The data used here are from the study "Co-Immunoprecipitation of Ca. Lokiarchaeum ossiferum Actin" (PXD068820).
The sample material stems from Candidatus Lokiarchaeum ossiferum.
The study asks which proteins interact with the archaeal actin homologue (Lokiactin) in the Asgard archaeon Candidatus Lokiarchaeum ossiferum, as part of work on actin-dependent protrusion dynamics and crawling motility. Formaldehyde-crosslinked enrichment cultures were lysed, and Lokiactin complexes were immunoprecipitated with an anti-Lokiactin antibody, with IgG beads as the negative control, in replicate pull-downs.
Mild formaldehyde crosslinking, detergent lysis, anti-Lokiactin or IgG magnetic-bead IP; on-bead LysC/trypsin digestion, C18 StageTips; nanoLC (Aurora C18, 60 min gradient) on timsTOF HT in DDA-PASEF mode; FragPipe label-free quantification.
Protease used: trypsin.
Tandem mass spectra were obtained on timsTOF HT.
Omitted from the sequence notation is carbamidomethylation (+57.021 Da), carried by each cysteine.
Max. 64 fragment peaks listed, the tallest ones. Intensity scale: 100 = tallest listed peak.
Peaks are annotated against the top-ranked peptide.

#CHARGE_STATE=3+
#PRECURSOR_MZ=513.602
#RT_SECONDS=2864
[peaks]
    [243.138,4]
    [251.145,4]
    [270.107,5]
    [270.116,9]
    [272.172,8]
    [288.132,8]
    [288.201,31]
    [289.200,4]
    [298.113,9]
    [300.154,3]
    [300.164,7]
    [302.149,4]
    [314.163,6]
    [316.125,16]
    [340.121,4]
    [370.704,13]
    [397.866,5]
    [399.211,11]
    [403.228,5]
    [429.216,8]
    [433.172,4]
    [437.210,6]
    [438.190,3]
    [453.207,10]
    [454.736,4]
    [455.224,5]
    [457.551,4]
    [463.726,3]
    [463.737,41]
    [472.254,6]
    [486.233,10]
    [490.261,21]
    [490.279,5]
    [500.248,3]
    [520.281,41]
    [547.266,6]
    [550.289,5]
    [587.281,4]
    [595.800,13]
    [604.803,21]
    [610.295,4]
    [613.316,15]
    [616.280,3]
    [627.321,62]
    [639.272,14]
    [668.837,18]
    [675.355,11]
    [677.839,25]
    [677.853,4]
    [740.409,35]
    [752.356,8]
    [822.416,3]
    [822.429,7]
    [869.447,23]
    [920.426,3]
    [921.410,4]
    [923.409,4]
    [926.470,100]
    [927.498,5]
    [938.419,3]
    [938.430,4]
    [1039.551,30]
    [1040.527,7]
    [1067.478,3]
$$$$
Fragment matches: no assignments
Best hit: no confident match
Neutral mass: 1537.784 Da